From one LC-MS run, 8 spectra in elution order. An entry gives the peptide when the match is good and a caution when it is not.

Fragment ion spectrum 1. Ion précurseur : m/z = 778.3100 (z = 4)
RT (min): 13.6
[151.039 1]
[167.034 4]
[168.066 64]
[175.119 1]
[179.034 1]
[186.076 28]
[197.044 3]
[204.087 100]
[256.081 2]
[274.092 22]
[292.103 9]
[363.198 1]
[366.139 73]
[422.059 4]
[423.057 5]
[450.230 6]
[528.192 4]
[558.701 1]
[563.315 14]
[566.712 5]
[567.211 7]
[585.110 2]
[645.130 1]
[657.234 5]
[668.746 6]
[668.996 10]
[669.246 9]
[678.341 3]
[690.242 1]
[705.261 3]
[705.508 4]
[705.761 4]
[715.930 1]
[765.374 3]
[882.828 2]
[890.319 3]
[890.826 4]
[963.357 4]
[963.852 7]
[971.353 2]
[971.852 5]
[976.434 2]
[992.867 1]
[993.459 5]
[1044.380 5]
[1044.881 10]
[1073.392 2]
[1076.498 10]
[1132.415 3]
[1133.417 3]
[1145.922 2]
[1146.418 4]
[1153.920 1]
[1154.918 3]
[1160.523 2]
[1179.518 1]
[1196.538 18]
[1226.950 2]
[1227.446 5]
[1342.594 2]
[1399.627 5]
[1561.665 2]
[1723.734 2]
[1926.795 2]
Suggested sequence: NNSDISSTR plus an N-glycan near 2117 Da; its composition is open (highly likely, 90%)
Ion assignments: 168.066 (HexNAc-2H2O oxonium) | 175.119 (y1) | 186.076 (HexNAc-H2O oxonium) | 204.087 (HexNAc oxonium) | 274.092 (NeuAc-H2O oxonium) | 292.103 (NeuAc oxonium) | 363.198 (y3) | 366.139 (HexHexNAc oxonium) | 450.230 (y4) | 528.192 (Hex2HexNAc oxonium) | 563.315 (y5) | 657.234 (HexHexNAcNeuAc oxonium) | 678.341 (y6) | 765.374 (y7) | 993.459 (Y0) | 1196.538 (Y1) | 1399.627 (Y2) | 1561.665 (Y3) | 1723.734 (Y4)

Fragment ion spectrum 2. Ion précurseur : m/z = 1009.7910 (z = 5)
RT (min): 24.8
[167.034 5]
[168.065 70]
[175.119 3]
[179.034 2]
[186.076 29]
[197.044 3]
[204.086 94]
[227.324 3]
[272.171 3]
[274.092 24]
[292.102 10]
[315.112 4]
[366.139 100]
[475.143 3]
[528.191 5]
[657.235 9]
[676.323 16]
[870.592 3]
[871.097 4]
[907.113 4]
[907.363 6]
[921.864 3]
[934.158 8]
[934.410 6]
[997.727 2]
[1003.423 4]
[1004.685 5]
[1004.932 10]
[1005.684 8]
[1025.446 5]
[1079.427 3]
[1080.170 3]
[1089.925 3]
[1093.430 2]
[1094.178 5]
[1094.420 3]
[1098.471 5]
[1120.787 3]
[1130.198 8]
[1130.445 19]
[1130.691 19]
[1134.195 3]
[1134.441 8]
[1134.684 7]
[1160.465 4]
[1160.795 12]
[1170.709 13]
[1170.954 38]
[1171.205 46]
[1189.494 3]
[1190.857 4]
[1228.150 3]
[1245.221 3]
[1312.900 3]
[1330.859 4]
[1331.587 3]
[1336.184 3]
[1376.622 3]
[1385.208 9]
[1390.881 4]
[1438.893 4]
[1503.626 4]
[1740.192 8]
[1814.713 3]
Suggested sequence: C[Carbamidomethyl]GPC[Carbamidomethyl]PAGFTGNGSHC[Carbamidomethyl]TDVNEC[Carbamidomethyl]NAHPC[Carbamidomethyl]FPR with an N-glycan of about 1769 Da, composition not settled (highly likely, 90%)
Ion assignments: 168.065 (HexNAc-2H2O oxonium) | 175.119 (y1) | 186.076 (HexNAc-H2O oxonium) | 204.086 (HexNAc oxonium) | 272.171 (y2) | 315.112 (b3) | 366.139 (HexHexNAc oxonium) | 475.143 (b4) | 528.191 (Hex2HexNAc oxonium) | 676.323 (y5) | 870.592 (Y1^4) | 907.113 (Y1+Fuc^4) | 907.363 (Y1+Fuc^4 isotope) | 1079.427 (y18^2) | 1160.465 (Y1^3) | 1160.795 (Y1^3 isotope) | 1228.150 (Y2^3) | 1336.184 (Y4^3) | 1740.192 (Y1^2)

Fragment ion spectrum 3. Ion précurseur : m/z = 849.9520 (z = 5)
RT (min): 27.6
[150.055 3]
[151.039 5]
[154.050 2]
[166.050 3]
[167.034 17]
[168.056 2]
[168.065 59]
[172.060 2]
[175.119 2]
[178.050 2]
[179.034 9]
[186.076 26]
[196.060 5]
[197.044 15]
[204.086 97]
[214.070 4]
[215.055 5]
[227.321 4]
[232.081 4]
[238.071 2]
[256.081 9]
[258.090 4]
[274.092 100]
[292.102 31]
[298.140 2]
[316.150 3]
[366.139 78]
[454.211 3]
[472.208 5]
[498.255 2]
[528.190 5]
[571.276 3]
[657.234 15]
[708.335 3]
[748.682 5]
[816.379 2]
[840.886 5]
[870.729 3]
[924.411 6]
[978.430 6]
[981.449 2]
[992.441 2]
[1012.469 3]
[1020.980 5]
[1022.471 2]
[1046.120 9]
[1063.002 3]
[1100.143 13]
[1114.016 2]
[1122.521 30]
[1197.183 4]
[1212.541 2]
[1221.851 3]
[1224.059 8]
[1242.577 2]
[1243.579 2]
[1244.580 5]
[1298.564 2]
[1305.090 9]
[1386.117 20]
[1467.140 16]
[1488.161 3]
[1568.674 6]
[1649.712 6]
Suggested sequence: LSDLSIN[Glycan:HexNAc4Hex5NeuAc2]STEC[Carbamidomethyl]LHVHC[Carbamidomethyl]R (highly likely, 90%)
Ion assignments: 168.065 (HexNAc-2H2O oxonium) | 175.119 (y1) | 186.076 (HexNAc-H2O oxonium) | 204.086 (HexNAc oxonium) | 274.092 (NeuAc-H2O oxonium) | 292.102 (NeuAc oxonium) | 298.140 (b3-18) | 316.150 (b3) | 366.139 (HexHexNAc oxonium) | 472.208 (y3) | 498.255 (b5-18) | 528.190 (Hex2HexNAc oxonium) | 571.276 (y4) | 657.234 (HexHexNAcNeuAc oxonium) | 708.335 (y5) | 748.682 (Y1^3) | 816.379 (Y2^3) | 924.411 (Y4^3) | 978.430 (Y5^3) | 981.449 (y7) | 1020.980 (Y0^2) | 1122.521 (Y1^2) | 1224.059 (Y2^2) | 1298.564 (y10) | 1305.090 (Y3^2) | 1386.117 (Y4^2) | 1467.140 (Y5^2)

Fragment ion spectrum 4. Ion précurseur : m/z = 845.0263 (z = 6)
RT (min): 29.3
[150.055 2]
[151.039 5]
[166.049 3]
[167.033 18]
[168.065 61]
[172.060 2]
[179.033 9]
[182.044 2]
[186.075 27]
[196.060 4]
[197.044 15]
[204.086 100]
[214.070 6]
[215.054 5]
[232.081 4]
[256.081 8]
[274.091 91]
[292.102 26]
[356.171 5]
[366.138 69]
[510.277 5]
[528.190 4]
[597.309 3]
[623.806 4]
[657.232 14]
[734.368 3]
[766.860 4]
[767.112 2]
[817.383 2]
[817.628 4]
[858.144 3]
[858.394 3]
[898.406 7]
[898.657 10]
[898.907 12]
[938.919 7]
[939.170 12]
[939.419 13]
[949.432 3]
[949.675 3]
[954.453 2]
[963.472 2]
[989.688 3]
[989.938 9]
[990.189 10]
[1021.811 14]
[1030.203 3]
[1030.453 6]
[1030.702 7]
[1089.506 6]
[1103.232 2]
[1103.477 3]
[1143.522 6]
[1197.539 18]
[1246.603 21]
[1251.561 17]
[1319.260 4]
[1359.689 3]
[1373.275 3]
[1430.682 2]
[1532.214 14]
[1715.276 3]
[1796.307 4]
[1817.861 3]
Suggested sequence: AFHYN[Glycan:HexNAc4Hex5NeuAc2]VSSHGC[Carbamidomethyl]QLLPWTQHSPHTR (highly likely, 90%)
Ion assignments: 168.065 (HexNAc-2H2O oxonium) | 186.075 (HexNAc-H2O oxonium) | 204.086 (HexNAc oxonium) | 274.091 (NeuAc-H2O oxonium) | 292.102 (NeuAc oxonium) | 356.171 (b3) | 366.138 (HexHexNAc oxonium) | 510.277 (y4) | 528.190 (Hex2HexNAc oxonium) | 597.309 (y5) | 623.806 (y10^2) | 657.232 (HexHexNAcNeuAc oxonium) | 734.368 (y6) | 817.383 (Y2^4) | 817.628 (Y2^4 isotope) | 898.406 (Y4^4) | 898.657 (Y4^4 isotope) | 898.907 (Y4^4 2nd isotope) | 938.919 (Y5^4) | 939.170 (Y5^4 isotope) | 939.419 (Y5^4 2nd isotope) | 949.432 (b16^2) | 963.472 (y8) | 1021.811 (Y1^3) | 1089.506 (Y2^3) | 1143.522 (Y3^3) | 1197.539 (Y4^3) | 1246.603 (y10) | 1251.561 (Y5^3) | 1359.689 (y11) | 1430.682 (Y0^2) | 1532.214 (Y1^2)

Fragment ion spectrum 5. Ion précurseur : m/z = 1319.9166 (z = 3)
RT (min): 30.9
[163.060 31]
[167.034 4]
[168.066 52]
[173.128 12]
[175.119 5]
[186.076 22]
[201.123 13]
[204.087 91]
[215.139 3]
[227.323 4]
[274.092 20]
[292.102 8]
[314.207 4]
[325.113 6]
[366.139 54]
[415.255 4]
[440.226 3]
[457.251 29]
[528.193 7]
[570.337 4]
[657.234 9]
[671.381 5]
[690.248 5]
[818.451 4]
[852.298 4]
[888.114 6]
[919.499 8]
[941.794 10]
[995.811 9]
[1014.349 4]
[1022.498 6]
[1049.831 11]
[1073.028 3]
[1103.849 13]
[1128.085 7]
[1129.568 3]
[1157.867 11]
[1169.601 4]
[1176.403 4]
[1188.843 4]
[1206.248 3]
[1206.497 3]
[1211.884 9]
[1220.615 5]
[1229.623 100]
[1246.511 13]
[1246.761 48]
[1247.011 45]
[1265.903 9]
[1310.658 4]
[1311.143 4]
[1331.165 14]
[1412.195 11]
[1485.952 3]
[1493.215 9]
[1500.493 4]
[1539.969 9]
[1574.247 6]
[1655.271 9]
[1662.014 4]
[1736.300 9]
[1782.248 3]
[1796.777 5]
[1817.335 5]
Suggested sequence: TVLTPATNHMGNVTFTIPANR with an N-glycan of about 1703 Da, composition not settled (highly likely, 90%)
Ion assignments: 168.066 (HexNAc-2H2O oxonium) | 173.128 (a2) | 175.119 (y1) | 186.076 (HexNAc-H2O oxonium) | 201.123 (b2) | 204.087 (HexNAc oxonium) | 215.139 (int. LT) | 314.207 (b3) | 366.139 (HexHexNAc oxonium) | 415.255 (b4) | 440.226 (y4-17) | 457.251 (y4) | 528.193 (Hex2HexNAc oxonium) | 570.337 (y5) | 671.381 (y6) | 818.451 (y7) | 919.499 (y8) | 941.794 (Y3^3) | 995.811 (Y4^3) | 1049.831 (Y5^3) | 1128.085 (Y0^2) | 1229.623 (Y1^2) | 1331.165 (Y2^2) | 1412.195 (Y3^2) | 1493.215 (Y4^2) | 1574.247 (Y5^2)

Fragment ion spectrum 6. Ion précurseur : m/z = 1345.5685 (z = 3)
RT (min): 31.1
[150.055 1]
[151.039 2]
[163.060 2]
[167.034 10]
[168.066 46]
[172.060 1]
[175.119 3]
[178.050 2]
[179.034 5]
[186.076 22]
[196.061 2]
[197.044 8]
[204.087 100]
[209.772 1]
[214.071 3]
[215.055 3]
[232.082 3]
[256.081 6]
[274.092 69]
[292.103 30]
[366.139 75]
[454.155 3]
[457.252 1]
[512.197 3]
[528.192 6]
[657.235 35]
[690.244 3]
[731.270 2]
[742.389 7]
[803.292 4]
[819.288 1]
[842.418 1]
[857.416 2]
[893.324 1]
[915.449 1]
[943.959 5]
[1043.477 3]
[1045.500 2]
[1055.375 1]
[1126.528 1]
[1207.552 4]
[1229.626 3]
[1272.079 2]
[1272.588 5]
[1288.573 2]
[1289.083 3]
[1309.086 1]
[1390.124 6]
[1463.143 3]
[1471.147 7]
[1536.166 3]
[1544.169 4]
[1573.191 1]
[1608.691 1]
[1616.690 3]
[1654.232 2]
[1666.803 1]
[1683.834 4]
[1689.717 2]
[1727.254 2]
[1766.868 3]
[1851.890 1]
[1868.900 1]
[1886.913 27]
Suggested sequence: LAN[Glycan:HexNAc4Hex5Fuc1NeuAc2]LTQGEDQYYLR (highly likely, 90%)
Ion assignments: 168.066 (HexNAc-2H2O oxonium) | 175.119 (y1) | 186.076 (HexNAc-H2O oxonium) | 204.087 (HexNAc oxonium) | 274.092 (NeuAc-H2O oxonium) | 292.103 (NeuAc oxonium) | 366.139 (HexHexNAc oxonium) | 512.197 (HexHexNAcFuc oxonium) | 528.192 (Hex2HexNAc oxonium) | 657.235 (HexHexNAcNeuAc oxonium) | 742.389 (y5) | 842.418 (Y0^2) | 857.416 (y6) | 943.959 (Y1^2) | 1043.477 (y8) | 1045.500 (Y2^2) | 1126.528 (Y3^2) | 1207.552 (Y4^2) | 1272.588 (y10) | 1288.573 (Y5^2) | 1289.083 (Y5^2 isotope) | 1683.834 (Y0) | 1886.913 (Y1)

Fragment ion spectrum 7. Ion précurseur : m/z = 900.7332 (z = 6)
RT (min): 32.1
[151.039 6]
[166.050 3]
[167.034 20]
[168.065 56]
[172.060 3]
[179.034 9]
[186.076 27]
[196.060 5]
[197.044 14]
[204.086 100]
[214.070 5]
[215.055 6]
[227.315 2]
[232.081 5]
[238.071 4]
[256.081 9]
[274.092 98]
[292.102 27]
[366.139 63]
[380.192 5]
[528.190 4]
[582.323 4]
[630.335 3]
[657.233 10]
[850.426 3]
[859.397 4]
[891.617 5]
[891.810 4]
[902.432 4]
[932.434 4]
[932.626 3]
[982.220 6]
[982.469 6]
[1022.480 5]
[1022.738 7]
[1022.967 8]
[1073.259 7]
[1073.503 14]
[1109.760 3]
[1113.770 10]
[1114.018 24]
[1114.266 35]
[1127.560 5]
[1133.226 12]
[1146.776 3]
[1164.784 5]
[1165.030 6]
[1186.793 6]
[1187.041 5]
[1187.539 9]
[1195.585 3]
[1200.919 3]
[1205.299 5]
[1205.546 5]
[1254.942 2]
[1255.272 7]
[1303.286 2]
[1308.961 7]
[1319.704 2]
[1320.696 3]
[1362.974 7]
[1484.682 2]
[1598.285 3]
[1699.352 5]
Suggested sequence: not identified

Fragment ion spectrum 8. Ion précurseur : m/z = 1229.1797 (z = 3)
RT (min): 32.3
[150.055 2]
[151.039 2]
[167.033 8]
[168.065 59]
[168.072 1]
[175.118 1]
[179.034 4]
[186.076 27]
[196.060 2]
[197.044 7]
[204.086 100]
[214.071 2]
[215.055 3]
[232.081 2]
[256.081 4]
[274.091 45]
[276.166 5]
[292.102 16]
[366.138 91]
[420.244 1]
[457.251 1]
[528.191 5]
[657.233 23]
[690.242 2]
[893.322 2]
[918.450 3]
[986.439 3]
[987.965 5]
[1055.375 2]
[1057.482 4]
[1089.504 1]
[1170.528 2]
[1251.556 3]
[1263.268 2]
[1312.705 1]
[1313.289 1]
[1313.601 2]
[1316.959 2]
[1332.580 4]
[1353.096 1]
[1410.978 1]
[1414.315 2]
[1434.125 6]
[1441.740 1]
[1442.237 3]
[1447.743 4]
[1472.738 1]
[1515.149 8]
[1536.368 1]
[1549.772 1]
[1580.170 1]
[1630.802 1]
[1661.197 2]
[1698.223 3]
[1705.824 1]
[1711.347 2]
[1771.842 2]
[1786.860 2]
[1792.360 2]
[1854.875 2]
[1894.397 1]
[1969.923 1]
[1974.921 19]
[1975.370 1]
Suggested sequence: VC[Carbamidomethyl]QDC[Carbamidomethyl]PLLAPLN[Glycan:HexNAc4Hex5NeuAc1]DTR (highly likely, 90%)
Ion assignments: 168.065 (HexNAc-2H2O oxonium) | 175.118 (y1) | 186.076 (HexNAc-H2O oxonium) | 204.086 (HexNAc oxonium) | 274.091 (NeuAc-H2O oxonium) | 276.166 (y2) | 292.102 (NeuAc oxonium) | 366.138 (HexHexNAc oxonium) | 528.191 (Hex2HexNAc oxonium) | 657.233 (HexHexNAcNeuAc oxonium) | 986.439 (b8) | 987.965 (Y1^2) | 1057.482 (b9) | 1089.504 (Y2^2) | 1170.528 (Y3^2) | 1251.556 (Y4^2) | 1332.580 (Y5^2) | 1771.842 (Y0) | 1974.921 (Y1)

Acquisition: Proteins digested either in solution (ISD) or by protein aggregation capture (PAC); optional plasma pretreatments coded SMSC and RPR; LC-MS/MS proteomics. The sample: material: plasma. The peptides come from proteins digested with trypsin. The spectra were recorded with HCD fragmentation.